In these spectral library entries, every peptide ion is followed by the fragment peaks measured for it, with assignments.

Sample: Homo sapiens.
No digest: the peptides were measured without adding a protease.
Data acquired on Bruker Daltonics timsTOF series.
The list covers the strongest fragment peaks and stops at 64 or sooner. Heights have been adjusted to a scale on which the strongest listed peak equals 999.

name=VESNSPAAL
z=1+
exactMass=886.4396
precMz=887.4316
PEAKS
229.120 : 81 = b2
289.110 : 225 = internal SNS
329.143 : 67
371.223 : 999 = y4
400.135 : 146
410.002 : 63
411.162 : 81
413.188 : 119
418.156 : 101 = internal ESNS
426.229 : 90
429.125 : 109
440.183 : 233
445.159 : 91
451.207 : 65
458.252 : 326 = y5
472.192 : 201
480.162 : 62
481.200 : 145
483.226 : 81
489.213 : 74
499.234 : 122
506.175 : 111
510.245 : 196
517.219 : 699 = b5
525.210 : 106
537.256 : 72
541.211 : 264
550.240 : 65
555.295 : 69
557.240 : 89
569.246 : 88
570.264 : 134
572.298 : 133 = y6
584.274 : 60
586.243 : 114
596.264 : 108 = b6-H2O
599.272 : 65
607.264 : 61
612.233 : 63
623.282 : 111
630.260 : 105
639.274 : 177
640.255 : 67
641.309 : 118 = y7-H2O
650.195 : 98
657.299 : 185
659.327 : 135 = y7
667.286 : 86 = b7-H2O
668.308 : 269
685.310 : 390 = b7
711.331 : 181
720.387 : 61
721.287 : 135
722.315 : 78
738.335 : 172 = b8-H2O
739.328 : 424 = b8-NH3
756.351 : 516 = b8
766.358 : 66
789.383 : 83
833.310 : 63
838.344 : 153
852.432 : 64
869.417 : 173 = parent-H2O
870.420 : 427 = parent-NH3
Assignment confidence: very likely

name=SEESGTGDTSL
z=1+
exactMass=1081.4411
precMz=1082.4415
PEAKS
313.108 : 112
339.127 : 92
357.161 : 144
391.142 : 107
408.121 : 123
418.154 : 102
444.184 : 126
454.185 : 111
490.169 : 96 = b5
502.147 : 91
525.205 : 150
547.195 : 146
550.168 : 115
557.209 : 108
568.199 : 115
573.220 : 105 = b6-H2O
576.186 : 119
577.288 : 89
591.216 : 230 = b6
593.277 : 93 = y6
594.211 : 233
603.287 : 135
606.248 : 116
612.222 : 163
630.232 : 151 = b7-H2O
638.179 : 107
639.263 : 144
649.243 : 144
650.295 : 401 = y7
654.210 : 93
712.255 : 104
719.319 : 142 = y8-H2O
737.163 : 134
737.325 : 759 = y8
745.265 : 305 = b8-H2O
748.250 : 115
763.270 : 349 = b8
765.337 : 236
777.341 : 111
815.318 : 97
821.213 : 116
828.304 : 201
846.303 : 207 = b9-H2O
847.326 : 451
864.317 : 999 = b9
866.365 : 168 = y9
873.389 : 96
884.292 : 119
904.362 : 180
907.318 : 296
915.319 : 140
924.384 : 187
933.343 : 569 = b10-H2O
951.358 : 370 = b10
953.353 : 95
967.361 : 102
994.363 : 157
1001.477 : 96
1002.411 : 180
1020.439 : 195
1037.430 : 99
1046.422 : 161
1047.409 : 399
1064.426 : 874 = parent-H2O
Assignment confidence: near certain

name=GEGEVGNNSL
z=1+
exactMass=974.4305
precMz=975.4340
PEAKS
356.117 : 178
413.157 : 122
419.189 : 113
456.212 : 178
468.233 : 143
471.213 : 154
472.195 : 524 = b5
473.125 : 115
474.231 : 318
486.229 : 254 = y5-H2O
487.213 : 353 = y5-NH3
498.177 : 127
504.234 : 232 = y5
505.149 : 112
509.170 : 210
525.145 : 115
527.169 : 190
532.208 : 129
558.236 : 151
566.194 : 258
569.211 : 123
571.245 : 155
586.282 : 438 = y6-NH3
594.205 : 180
597.245 : 173
598.239 : 228
603.304 : 818 = y6
622.231 : 119
626.237 : 357 = b7-NH3
641.223 : 322
643.266 : 508 = b7
659.250 : 387
660.296 : 172
681.265 : 119
683.338 : 129
694.281 : 163
705.241 : 229
722.268 : 164
723.264 : 975
729.328 : 318
738.254 : 170
740.282 : 886 = b8-NH3
755.310 : 191
757.303 : 395 = b8
770.297 : 120
772.331 : 175 = y8-NH3
774.305 : 128
785.350 : 121
789.362 : 269 = y8
799.319 : 169
808.329 : 163
810.288 : 335
826.350 : 191
827.320 : 841 = b9-NH3
844.333 : 349 = b9
878.303 : 135
894.380 : 158
912.389 : 140
922.391 : 231
924.367 : 149
940.404 : 409
941.384 : 940
957.440 : 215
958.407 : 999 = parent-NH3
Assignment confidence: near certain

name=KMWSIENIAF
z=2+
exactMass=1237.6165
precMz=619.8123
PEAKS
370.205 : 14
410.203 : 24
423.204 : 12
428.205 : 16 = b3-H2O
444.212 : 18
446.214 : 72 = b3
488.260 : 19
501.752 : 23 = b8++
512.266 : 23
515.247 : 14 = b4-H2O
516.233 : 26 = b4-NH3
533.248 : 72 = b4
541.286 : 36
557.289 : 28
593.285 : 19 = y5
600.320 : 16
610.305 : 32
611.300 : 16 = parent-NH3++
613.257 : 17
628.323 : 79 = b5-H2O
630.309 : 46
646.332 : 206 = b5
650.343 : 13
654.336 : 25
698.332 : 12
699.361 : 25
715.384 : 24
730.377 : 13
743.366 : 20
747.378 : 22 = a6
757.361 : 62 = b6-H2O
758.354 : 24 = b6-NH3
761.330 : 24
775.376 : 338 = b6
785.374 : 23
813.410 : 26
816.411 : 14
827.376 : 13
843.399 : 15
846.409 : 16
853.419 : 13
854.381 : 57
861.427 : 35 = a7
871.408 : 57 = b7-H2O
872.399 : 235 = b7-NH3
874.413 : 18
887.462 : 26
889.417 : 999 = b7
926.501 : 17
939.473 : 28
942.463 : 26
957.476 : 17
960.452 : 23
967.462 : 17
974.506 : 100 = a8
985.484 : 55 = b8-NH3
1002.505 : 555 = b8
1045.541 : 21 = a9
1055.519 : 13 = b9-H2O
1056.513 : 68 = b9-NH3
1073.541 : 253 = b9
1104.514 : 13
1121.629 : 13
1237.678 : 27
Assignment confidence: near certain